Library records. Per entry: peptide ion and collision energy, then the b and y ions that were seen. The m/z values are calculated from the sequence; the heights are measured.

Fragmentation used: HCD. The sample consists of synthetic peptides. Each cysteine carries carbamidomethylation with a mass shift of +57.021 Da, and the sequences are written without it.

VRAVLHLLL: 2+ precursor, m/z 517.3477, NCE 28
245.186	8	y2
338.716	93	b6²⁺
358.270	1	y3
395.258	100	b7²⁺
426.282	2	b4
451.800	42	b8²⁺
495.329	2	y4
539.366	11	b5
676.425	28	b6
789.509	10	b7

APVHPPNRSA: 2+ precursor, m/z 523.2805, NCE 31
169.097	7	b2
268.166	2	b3
321.172	9	y6²⁺
389.701	25	y7²⁺
405.224	22	b4
439.236	1	y8²⁺
487.762	10	y9²⁺
502.277	2	b5
544.284	8	y5
641.337	100	y6
778.395	13	y7
877.464	7	y8

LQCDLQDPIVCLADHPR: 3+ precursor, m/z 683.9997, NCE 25
175.119	3	y1
205.119	2	y3²⁺
242.150	45	b2
272.172	9	y2
402.181	7	b3
409.231	9	y3
434.708	2	y7²⁺
484.243	5	y8²⁺
517.208	9	b4
524.258	5	y4
589.311	17	y10²⁺
595.295	9	y5
630.292	2	b5
646.824	13	y11²⁺
708.379	6	y6
710.854	11	y12²⁺
767.396	11	y13²⁺
824.909	16	y14²⁺
868.409	16	y7
873.377	8	b7
904.925	100	y15²⁺
938.440	1	b16²⁺
967.478	11	y8
970.430	1	b8
1083.514	4	b9
1177.615	12	y10
1292.642	4	y11

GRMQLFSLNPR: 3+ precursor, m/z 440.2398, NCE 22
175.119	2	y1
237.118	2	b4²⁺
250.153	2	y4²⁺
272.172	8	y2
293.660	8	b5²⁺
367.194	9	b6²⁺
386.215	21	y3
410.710	4	b7²⁺
473.229	18	b4
499.299	17	y4
553.295	1	y9²⁺
586.331	100	y5
733.399	23	y6
820.413	5	b7

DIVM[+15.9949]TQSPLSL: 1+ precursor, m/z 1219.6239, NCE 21
429.271	11	y4
475.222	10	b4
516.303	14	y5
576.270	8	b5
644.361	8	y6
704.328	19	b6
745.409	13	y7
791.360	100	b7
892.444	18	y8
991.513	7	y9
1001.497	26	b9
1088.529	36	b10

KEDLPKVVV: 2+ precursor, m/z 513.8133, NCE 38
118.086	19	y1
217.155	81	y2
258.145	25	b2
356.205	10	b6²⁺
373.172	27	b3
405.740	44	b7²⁺
444.318	6	y4
455.274	10	b8²⁺
486.256	100	b4
541.371	38	y5
583.309	38	b5
711.404	79	b6
769.482	2	y7
810.472	50	b7
898.524	4	y8
909.540	4	b8

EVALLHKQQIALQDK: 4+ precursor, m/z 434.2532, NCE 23
147.113	2	y1
252.145	2	y4²⁺
262.140	3	y2
390.198	7	y3
396.242	2	b7²⁺
403.563	4	y10³⁺
441.258	19	y11³⁺
478.952	29	y12³⁺
502.631	100	y13³⁺
535.654	4	y14³⁺
536.311	4	y9²⁺
574.320	16	y5
604.841	9	y10²⁺
661.383	8	y11²⁺
687.404	1	y6

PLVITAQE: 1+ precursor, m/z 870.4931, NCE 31
148.060	3	y1
211.144	54	b2
276.119	11	y2
310.213	100	b3
347.156	5	y3
423.297	25	b4
448.204	7	y4
524.344	15	b5
561.288	6	y5
595.381	12	b6
723.440	6	b7

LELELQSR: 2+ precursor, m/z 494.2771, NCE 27
175.119	2	y1
243.134	63	b2
262.151	6	y2
356.218	7	b3
373.214	7	y6²⁺
390.210	11	y3
485.261	4	b4
503.294	28	y4
632.336	34	y5
745.420	100	y6
874.463	18	y7

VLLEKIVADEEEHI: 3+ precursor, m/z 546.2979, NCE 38
132.102	6	y1
213.160	54	b2
269.161	100	y2
326.244	5	b3
398.203	23	y3
455.286	4	b4
527.246	12	y4
583.381	10	b5
591.804	15	y10²⁺
656.289	19	y5
696.465	15	b6
712.867	5	y12²⁺
771.316	26	y6
795.534	2	b7
842.353	50	y7
941.421	66	y8
1054.505	30	y9
1182.600	8	y10
1311.643	3	y11

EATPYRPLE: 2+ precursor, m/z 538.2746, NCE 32
201.087	27	b2
257.653	5	y4²⁺
302.135	6	b3
339.184	2	y5²⁺
387.711	9	y6²⁺
438.235	2	y7²⁺
514.298	100	y4
677.362	14	y5
774.414	41	y6
875.462	3	y7

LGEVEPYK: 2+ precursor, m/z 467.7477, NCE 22
147.113	5	y1
171.113	38	b2
300.155	21	b3
310.176	2	y2
382.695	5	y6²⁺
399.224	7	b4
407.229	28	y3
411.206	2	y7²⁺
528.266	5	b5
536.271	17	y4
635.340	32	y5
764.383	42	y6
788.383	3	b7
821.404	100	y7

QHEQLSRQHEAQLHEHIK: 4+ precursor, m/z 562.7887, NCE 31
147.113	100	y1
260.197	41	y2
266.125	15	b2
332.182	25	y5²⁺
388.724	17	y6²⁺
395.167	7	b3
397.256	27	y3
440.225	10	b7²⁺
448.885	17	b11³⁺
488.272	25	y8²⁺
509.271	5	y12³⁺
526.298	37	y4
538.282	29	y13³⁺
552.793	12	y9²⁺
575.976	27	y14³⁺
618.662	42	y15³⁺
637.305	5	b10²⁺
661.677	98	y16³⁺
663.357	78	y5
663.653	17	b16³⁺
672.824	22	b11²⁺
701.347	29	b17³⁺
707.363	20	y17³⁺
736.853	10	b12²⁺
776.441	31	y6
806.919	5	y13²⁺
904.500	14	y7
926.446	5	b15²⁺
975.537	14	y8